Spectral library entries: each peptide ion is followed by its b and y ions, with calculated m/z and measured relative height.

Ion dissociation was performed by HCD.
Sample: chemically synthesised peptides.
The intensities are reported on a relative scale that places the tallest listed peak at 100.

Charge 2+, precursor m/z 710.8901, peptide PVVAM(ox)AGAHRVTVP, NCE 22
moz=116.071 int=2 ion=y1
moz=197.128 int=2 ion=b2
moz=296.197 int=2 ion=b3
moz=367.234 int=1 ion=b4
moz=503.766 int=1 ion=b10^2
moz=553.300 int=5 ion=b11^2
moz=571.356 int=1 ion=y5
moz=585.307 int=2 ion=b6
moz=603.824 int=15 ion=b12^2
moz=612.830 int=5 ion=y12^2
moz=653.358 int=100 ion=b13^2
moz=836.474 int=2 ion=y8
moz=850.424 int=1 ion=b9
moz=1125.583 int=1 ion=y11

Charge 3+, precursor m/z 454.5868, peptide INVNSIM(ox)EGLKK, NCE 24
moz=147.113 int=3 ion=y1
moz=228.134 int=23 ion=b2
moz=275.208 int=2 ion=y2
moz=327.203 int=2 ion=b3
moz=361.199 int=4 ion=y6^2
moz=417.741 int=3 ion=y7^2
moz=445.313 int=4 ion=y4
moz=461.257 int=11 ion=y8^2
moz=518.279 int=32 ion=y9^2
moz=528.278 int=4 ion=b5
moz=567.813 int=71 ion=y10^2
moz=574.356 int=6 ion=y5
moz=624.834 int=100 ion=y11^2
moz=721.391 int=13 ion=y6
moz=834.475 int=2 ion=y7
moz=921.507 int=7 ion=y8
moz=1035.550 int=9 ion=y9

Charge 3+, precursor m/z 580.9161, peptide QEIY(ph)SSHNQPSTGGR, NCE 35
moz=175.119 int=10 ion=y1
moz=258.108 int=3 ion=b2
moz=287.651 int=4 ion=y6^2
moz=289.162 int=8 ion=y3
moz=390.210 int=15 ion=y4
moz=477.242 int=26 ion=y5
moz=520.198 int=3 ion=b8^2
moz=520.747 int=3 ion=y10^2
moz=564.263 int=9 ion=y11^2
moz=574.294 int=100 ion=y6
moz=685.778 int=24 ion=y12^2
moz=702.353 int=18 ion=y7
moz=742.320 int=10 ion=y13^2
moz=816.396 int=25 ion=y8
moz=953.455 int=2 ion=y9

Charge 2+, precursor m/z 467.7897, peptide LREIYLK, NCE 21
moz=147.113 int=49 ion=y1
moz=260.197 int=14 ion=y2
moz=270.192 int=1 ion=b2
moz=338.195 int=5 ion=b5^2
moz=394.737 int=2 ion=b6^2
moz=399.235 int=4 ion=b3
moz=411.248 int=2 ion=y6^2
moz=423.260 int=4 ion=y3
moz=512.319 int=12 ion=b4
moz=536.344 int=5 ion=y4
moz=665.387 int=4 ion=y5
moz=675.382 int=50 ion=b5
moz=788.466 int=100 ion=b6

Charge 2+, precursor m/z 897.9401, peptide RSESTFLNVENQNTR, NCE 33
moz=175.119 int=100 ion=y1
moz=244.140 int=12 ion=b2
moz=276.167 int=12 ion=y2
moz=373.183 int=67 ion=b3
moz=561.263 int=20 ion=b5
moz=632.311 int=87 ion=y5
moz=708.331 int=27 ion=b6
moz=821.415 int=38 ion=b7
moz=860.422 int=18 ion=y7
moz=935.458 int=34 ion=b8
moz=974.465 int=35 ion=y8
moz=1034.526 int=35 ion=b9
moz=1087.549 int=27 ion=y9
moz=1163.569 int=83 ion=b10
moz=1277.612 int=27 ion=b11
moz=1405.671 int=23 ion=b12
moz=1422.697 int=36 ion=y12
moz=1551.740 int=11 ion=y13
moz=1620.761 int=16 ion=b14
moz=1638.772 int=38 ion=y14

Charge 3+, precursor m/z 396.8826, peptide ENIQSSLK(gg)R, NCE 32
moz=175.119 int=81 ion=y1
moz=244.093 int=41 ion=b2
moz=265.674 int=6 ion=y3^2
moz=309.190 int=10 ion=y4^2
moz=352.706 int=7 ion=y5^2
moz=357.177 int=9 ion=b3
moz=417.257 int=100 ion=y2
moz=485.235 int=2 ion=b4
moz=530.341 int=71 ion=y3
moz=617.373 int=56 ion=y4
moz=704.405 int=76 ion=y5
moz=832.464 int=17 ion=y6

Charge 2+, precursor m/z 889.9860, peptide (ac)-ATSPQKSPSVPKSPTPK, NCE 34
moz=147.113 int=8 ion=y1
moz=215.103 int=16 ion=b2
moz=244.166 int=80 ion=y2
moz=302.135 int=14 ion=b3
moz=345.213 int=8 ion=y3
moz=399.187 int=2 ion=b4
moz=442.266 int=27 ion=y4
moz=519.303 int=3 ion=y10^2
moz=527.246 int=3 ion=b5
moz=529.298 int=34 ion=y5
moz=626.867 int=7 ion=y12^2
moz=655.341 int=3 ion=b6
moz=657.393 int=4 ion=y6
moz=739.422 int=32 ion=y14^2
moz=742.373 int=34 ion=b7
moz=754.446 int=100 ion=y7
moz=768.407 int=3 ion=b15^2
moz=782.938 int=4 ion=y15^2
moz=833.462 int=2 ion=y16^2
moz=853.514 int=6 ion=y8
moz=926.458 int=3 ion=b9
moz=940.546 int=5 ion=y9
moz=1025.526 int=11 ion=b10
moz=1037.599 int=67 ion=y10
moz=1124.631 int=46 ion=y11
moz=1250.674 int=2 ion=b12
moz=1252.726 int=13 ion=y12
moz=1337.706 int=4 ion=b13
moz=1477.837 int=9 ion=y14
moz=1535.806 int=2 ion=b15

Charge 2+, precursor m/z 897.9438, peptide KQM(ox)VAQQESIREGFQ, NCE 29
moz=147.076 int=34 ion=y1
moz=257.161 int=31 ion=b2
moz=294.145 int=13 ion=y2
moz=404.196 int=24 ion=b3
moz=480.209 int=4 ion=y4
moz=503.265 int=27 ion=b4
moz=574.302 int=23 ion=b5
moz=611.297 int=3 ion=y10^2
moz=636.310 int=62 ion=y5
moz=658.343 int=13 ion=b11^2
moz=702.360 int=17 ion=b6
moz=722.864 int=18 ion=b12^2
moz=749.394 int=23 ion=y6
moz=751.375 int=14 ion=b13^2
moz=824.909 int=73 ion=b14^2
moz=830.419 int=11 ion=b7
moz=833.896 int=37 ion=y14^2
moz=836.426 int=66 ion=y7
moz=959.461 int=10 ion=b8
moz=965.469 int=72 ion=y8
moz=1046.494 int=6 ion=b9
moz=1093.527 int=68 ion=y9
moz=1159.578 int=8 ion=b10
moz=1221.586 int=66 ion=y10
moz=1292.623 int=100 ion=y11
moz=1315.679 int=3 ion=b11
moz=1391.691 int=38 ion=y12
moz=1538.727 int=10 ion=y13

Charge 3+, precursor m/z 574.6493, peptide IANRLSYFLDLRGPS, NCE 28
moz=185.128 int=7 ion=b2
moz=203.103 int=3 ion=y2
moz=260.124 int=4 ion=y3
moz=322.672 int=2 ion=y6^2
moz=328.198 int=2 ion=b6^2
moz=379.214 int=12 ion=y7^2
moz=409.730 int=6 ion=b7^2
moz=416.225 int=10 ion=y4
moz=452.748 int=7 ion=y8^2
moz=455.272 int=4 ion=b4
moz=483.264 int=10 ion=b8^2
moz=529.309 int=41 ion=y5
moz=534.280 int=1 ion=y9^2
moz=539.806 int=2 ion=b9^2
moz=568.357 int=3 ion=b5
moz=597.319 int=3 ion=b10^2
moz=644.336 int=100 ion=y6
moz=655.389 int=17 ion=b6
moz=731.912 int=9 ion=b12^2
moz=757.420 int=60 ion=y7
moz=760.423 int=9 ion=b13^2
moz=769.410 int=26 ion=y13^2
moz=804.928 int=37 ion=y14^2
moz=818.452 int=49 ion=b7
moz=904.489 int=17 ion=y8
moz=965.520 int=40 ion=b8
moz=1067.552 int=3 ion=y9
moz=1078.604 int=2 ion=b9
moz=1193.631 int=2 ion=b10

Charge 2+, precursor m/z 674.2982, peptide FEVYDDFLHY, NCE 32
moz=182.081 int=4 ion=y1
moz=277.118 int=100 ion=b2
moz=319.140 int=69 ion=y2
moz=376.187 int=11 ion=b3
moz=432.224 int=10 ion=y3
moz=486.709 int=2 ion=y7^2
moz=579.293 int=6 ion=y4
moz=654.277 int=5 ion=b5
moz=694.320 int=11 ion=y5
moz=809.346 int=21 ion=y6
moz=972.410 int=39 ion=y7
moz=1071.478 int=30 ion=y8
moz=1200.521 int=4 ion=y9

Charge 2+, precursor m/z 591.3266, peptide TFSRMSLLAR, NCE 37
moz=175.119 int=100 ion=y1
moz=246.156 int=9 ion=y2
moz=249.123 int=20 ion=b2
moz=312.152 int=2 ion=b5^2
moz=355.668 int=3 ion=b6^2
moz=359.240 int=7 ion=y3
moz=423.753 int=2 ion=y7^2
moz=467.269 int=9 ion=y8^2
moz=472.324 int=7 ion=y4
moz=492.257 int=9 ion=b4
moz=540.803 int=9 ion=y9^2
moz=559.356 int=27 ion=y5
moz=623.297 int=4 ion=b5
moz=690.397 int=48 ion=y6
moz=710.329 int=12 ion=b6
moz=823.413 int=37 ion=b7
moz=933.530 int=2 ion=y8
moz=936.497 int=29 ion=b8
moz=1007.534 int=18 ion=b9

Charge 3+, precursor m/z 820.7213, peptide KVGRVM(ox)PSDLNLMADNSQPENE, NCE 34
moz=148.060 int=20 ion=y1
moz=228.171 int=3 ion=b2
moz=262.103 int=56 ion=y2
moz=344.202 int=2 ion=b6^2
moz=391.146 int=6 ion=y3
moz=441.293 int=3 ion=b4
moz=488.199 int=100 ion=y4
moz=493.758 int=7 ion=b9^2
moz=540.362 int=3 ion=b5
moz=550.300 int=10 ion=b10^2
moz=607.322 int=38 ion=b11^2
moz=663.864 int=37 ion=b12^2
moz=687.397 int=15 ion=b6
moz=729.384 int=15 ion=b13^2
moz=764.902 int=11 ion=b14^2
moz=822.416 int=15 ion=b15^2
moz=879.437 int=7 ion=b16^2
moz=922.953 int=8 ion=b17^2
moz=986.509 int=10 ion=b9
moz=986.983 int=10 ion=b18^2
moz=1099.593 int=5 ion=b10
moz=1213.636 int=5 ion=b11
moz=1326.720 int=3 ion=b12
moz=1457.760 int=2 ion=b13

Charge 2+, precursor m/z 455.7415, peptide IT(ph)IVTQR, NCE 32
moz=175.119 int=14 ion=y1
moz=252.150 int=1 ion=y4^2
moz=295.105 int=7 ion=b2
moz=303.178 int=7 ion=y2
moz=308.692 int=1 ion=y5^2
moz=404.225 int=58 ion=y3
moz=503.294 int=100 ion=y4
moz=616.378 int=69 ion=y5
moz=797.392 int=2 ion=y6

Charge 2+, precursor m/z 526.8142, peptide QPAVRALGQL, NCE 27
moz=132.102 int=100 ion=y1
moz=260.160 int=26 ion=y2
moz=317.182 int=52 ion=y3
moz=396.224 int=11 ion=b4
moz=397.238 int=33 ion=b8^2
moz=430.266 int=11 ion=y4
moz=461.267 int=48 ion=b9^2
moz=462.785 int=19 ion=y9^2
moz=501.303 int=7 ion=y5
moz=657.404 int=63 ion=y6
moz=736.446 int=11 ion=b7
moz=756.473 int=19 ion=y7
moz=793.468 int=26 ion=b8
moz=827.510 int=74 ion=y8
moz=924.562 int=11 ion=y9